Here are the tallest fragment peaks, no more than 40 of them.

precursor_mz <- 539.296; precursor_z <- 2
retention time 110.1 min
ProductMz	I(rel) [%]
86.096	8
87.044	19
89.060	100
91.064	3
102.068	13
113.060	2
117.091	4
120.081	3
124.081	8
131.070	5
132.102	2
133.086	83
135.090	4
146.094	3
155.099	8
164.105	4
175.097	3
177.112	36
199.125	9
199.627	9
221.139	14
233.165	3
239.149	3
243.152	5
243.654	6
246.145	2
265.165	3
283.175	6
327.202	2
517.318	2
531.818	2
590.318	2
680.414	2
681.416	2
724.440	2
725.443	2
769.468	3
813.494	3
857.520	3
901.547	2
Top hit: FISEILENL (90%)
Calculated monoisotopic mass: 1076.5754 Da
Intensity explained: 6%
Protein match: Protocadherin Fat 4 (FAT4, Q6V0I7)
Protein positions: 2674-2682
Taxon: Homo sapiens
Precursor neutral mass: 1076.577 Da
Residues whose order the peaks leave open: F1-I5, L6-E7
Matched peaks: 86.10 [imm(L/I)]; 120.08 [imm(F)]; 132.10 [y1]; 233.17 [a2]; 243.15 [b2-H2O]; 246.15 [y2]; 590.32 [b5]

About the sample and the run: Derived from Homo sapiens. Experimental condition: run type: fraction series; strain: SK-N-MC expressing HLA-A*02:01; material: cells; health: Ewing sarcoma; treatment: interferon gamma; dose: 100 IU/mL; time: 24 h; extract: HLA class I peptides (bb7.2 immunoprecipitation); fraction: 2. These peptides were analyzed without prior protease digestion. Recorded with HCD fragmentation (instrument: Orbitrap Fusion).